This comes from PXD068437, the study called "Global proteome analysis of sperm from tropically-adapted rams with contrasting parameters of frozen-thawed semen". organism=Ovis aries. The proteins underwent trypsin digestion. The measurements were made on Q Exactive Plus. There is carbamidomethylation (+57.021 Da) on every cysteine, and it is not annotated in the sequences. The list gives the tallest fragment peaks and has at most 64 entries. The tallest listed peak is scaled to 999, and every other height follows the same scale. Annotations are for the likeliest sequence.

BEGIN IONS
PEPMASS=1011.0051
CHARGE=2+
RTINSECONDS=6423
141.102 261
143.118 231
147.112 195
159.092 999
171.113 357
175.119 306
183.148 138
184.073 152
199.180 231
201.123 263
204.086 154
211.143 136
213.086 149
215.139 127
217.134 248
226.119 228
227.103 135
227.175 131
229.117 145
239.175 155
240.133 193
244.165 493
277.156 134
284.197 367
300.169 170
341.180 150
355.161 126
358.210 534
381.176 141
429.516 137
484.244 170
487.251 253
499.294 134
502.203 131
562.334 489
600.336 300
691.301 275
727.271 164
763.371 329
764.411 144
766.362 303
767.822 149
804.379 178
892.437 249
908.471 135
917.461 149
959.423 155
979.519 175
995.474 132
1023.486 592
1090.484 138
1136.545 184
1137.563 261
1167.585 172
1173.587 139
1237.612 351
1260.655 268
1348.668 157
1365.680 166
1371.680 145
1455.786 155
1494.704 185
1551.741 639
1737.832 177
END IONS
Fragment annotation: a2 at 143.118 | y1 at 147.112 | W immonium at 159.092 | b2 at 171.113 | II-CO internal at 199.180 | TL internal at 215.139 | II internal at 227.175 | y2 at 244.165 | YL internal at 277.156 | b3 at 284.197 | IW internal at 300.169 | y3-NH3 at 341.180 | y3 at 358.210 | y4 at 487.251 | y5 at 600.336 | y7 at 892.437 | y8 at 1023.486 | y9 at 1136.545 | y10 at 1237.612 | y11-NH3 at 1348.668 | y11 at 1365.680 | y12 at 1494.704 | y13 at 1551.741 | y14 at 1737.832
Top candidate: GIIWGEQTLMEYLENPK
Match probability: 0.99
Calculated monoisotopic mass: 2019.9976 Da | Backbone bonds with an ion: 14 of 16 | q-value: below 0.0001 | Protein: Uncharacterized protein (JEQ12_009481, A0A6P7DPN1) | Position in protein: 57-73 | Observed mass: 2019.996 Da